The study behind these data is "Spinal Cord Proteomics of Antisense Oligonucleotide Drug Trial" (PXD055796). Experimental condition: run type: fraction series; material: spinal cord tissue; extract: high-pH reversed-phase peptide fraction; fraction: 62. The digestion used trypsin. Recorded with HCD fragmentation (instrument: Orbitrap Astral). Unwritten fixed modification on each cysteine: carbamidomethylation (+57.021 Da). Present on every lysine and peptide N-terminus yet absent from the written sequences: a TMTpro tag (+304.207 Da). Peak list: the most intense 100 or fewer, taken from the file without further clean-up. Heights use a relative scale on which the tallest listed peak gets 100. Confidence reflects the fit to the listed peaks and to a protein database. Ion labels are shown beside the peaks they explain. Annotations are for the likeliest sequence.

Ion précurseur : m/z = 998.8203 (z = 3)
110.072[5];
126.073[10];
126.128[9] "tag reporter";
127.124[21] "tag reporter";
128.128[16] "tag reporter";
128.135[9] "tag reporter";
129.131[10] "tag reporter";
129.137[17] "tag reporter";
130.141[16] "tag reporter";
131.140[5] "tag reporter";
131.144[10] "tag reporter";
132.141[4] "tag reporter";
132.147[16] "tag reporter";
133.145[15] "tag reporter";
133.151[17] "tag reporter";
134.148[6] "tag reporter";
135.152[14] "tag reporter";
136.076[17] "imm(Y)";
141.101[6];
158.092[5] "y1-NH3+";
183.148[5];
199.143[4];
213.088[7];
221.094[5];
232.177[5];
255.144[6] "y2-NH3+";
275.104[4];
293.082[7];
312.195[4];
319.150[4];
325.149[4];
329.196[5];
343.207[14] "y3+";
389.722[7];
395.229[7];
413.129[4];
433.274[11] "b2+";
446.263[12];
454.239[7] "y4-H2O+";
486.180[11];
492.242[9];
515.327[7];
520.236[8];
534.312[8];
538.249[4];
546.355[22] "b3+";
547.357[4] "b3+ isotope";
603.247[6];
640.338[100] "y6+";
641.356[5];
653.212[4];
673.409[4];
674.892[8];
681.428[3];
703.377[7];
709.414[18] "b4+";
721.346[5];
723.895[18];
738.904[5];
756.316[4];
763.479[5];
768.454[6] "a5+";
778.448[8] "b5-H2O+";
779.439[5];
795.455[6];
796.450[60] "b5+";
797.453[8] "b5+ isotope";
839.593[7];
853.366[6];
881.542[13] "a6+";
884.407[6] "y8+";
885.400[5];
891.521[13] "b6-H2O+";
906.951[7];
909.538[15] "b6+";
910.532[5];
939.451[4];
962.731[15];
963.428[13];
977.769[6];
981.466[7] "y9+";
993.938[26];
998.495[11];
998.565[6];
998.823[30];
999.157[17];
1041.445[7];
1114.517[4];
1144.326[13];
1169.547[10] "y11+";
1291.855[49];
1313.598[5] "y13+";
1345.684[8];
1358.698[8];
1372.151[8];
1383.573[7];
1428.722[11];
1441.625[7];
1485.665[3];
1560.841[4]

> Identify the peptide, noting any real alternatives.
GAIYSIPIM[+15.9949]EDGGGGSSTPEDPAEAPR (confidence 0.99)

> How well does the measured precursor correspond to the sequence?
The computed m/z is 998.8156; the error is therefore +4.7 ppm.